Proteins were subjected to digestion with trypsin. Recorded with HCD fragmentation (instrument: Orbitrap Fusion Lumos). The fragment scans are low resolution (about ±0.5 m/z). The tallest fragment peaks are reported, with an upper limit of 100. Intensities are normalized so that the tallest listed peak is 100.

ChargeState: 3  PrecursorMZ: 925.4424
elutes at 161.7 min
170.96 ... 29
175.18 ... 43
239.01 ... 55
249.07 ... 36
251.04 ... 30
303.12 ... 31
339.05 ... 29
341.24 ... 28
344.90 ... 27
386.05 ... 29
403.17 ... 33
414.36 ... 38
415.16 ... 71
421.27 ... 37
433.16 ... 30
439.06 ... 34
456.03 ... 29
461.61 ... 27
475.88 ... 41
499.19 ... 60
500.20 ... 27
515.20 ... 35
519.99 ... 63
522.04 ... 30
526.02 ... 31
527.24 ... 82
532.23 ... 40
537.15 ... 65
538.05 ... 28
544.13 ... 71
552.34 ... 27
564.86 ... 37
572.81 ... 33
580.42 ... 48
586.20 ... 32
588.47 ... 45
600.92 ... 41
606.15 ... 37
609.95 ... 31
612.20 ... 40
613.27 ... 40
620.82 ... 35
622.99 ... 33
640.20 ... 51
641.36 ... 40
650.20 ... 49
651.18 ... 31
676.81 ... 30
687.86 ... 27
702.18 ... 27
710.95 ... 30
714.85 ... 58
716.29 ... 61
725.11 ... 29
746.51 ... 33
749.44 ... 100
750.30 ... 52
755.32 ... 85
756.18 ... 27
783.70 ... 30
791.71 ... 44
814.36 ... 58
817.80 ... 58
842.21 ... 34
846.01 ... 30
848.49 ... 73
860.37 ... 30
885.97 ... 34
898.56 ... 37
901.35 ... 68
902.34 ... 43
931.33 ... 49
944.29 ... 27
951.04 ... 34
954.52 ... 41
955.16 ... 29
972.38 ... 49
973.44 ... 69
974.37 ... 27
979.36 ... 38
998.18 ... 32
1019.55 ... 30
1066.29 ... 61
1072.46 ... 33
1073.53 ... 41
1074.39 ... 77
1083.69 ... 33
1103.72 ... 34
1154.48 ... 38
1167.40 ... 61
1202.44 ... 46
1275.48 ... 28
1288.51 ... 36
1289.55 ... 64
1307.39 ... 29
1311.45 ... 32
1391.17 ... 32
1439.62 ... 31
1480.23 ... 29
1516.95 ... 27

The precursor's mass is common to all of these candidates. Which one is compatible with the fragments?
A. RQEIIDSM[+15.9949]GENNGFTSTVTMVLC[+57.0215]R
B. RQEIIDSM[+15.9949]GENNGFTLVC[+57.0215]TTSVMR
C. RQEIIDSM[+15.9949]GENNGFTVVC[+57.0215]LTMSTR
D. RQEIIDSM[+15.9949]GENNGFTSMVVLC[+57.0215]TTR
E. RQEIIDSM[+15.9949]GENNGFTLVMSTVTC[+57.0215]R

It is D, RQEIIDSM[+15.9949]GENNGFTSMVVLC[+57.0215]TTR. b and y ions matched to peaks: 15 for A, 12 for B, 12 for C, 18 for D and 12 for E.

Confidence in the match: almost certain, 99%
What each peak is: 175.18 y1, 386.05 a3, 527.24 b4, 537.15 y4, 538.05 y4 M+1, 588.47 b10^2+, 640.20 b5, 650.20 y5, 702.18 b12^2+, 749.44 y6, 750.30 y6 M+1, 755.32 b6, 756.18 b6 M+1, 842.21 b7, 846.01 b15-18^2+, 848.49 y7, 898.56 b16^2+, 979.36 y8, 1066.29 y9, 1167.40 y10, 1289.55 b11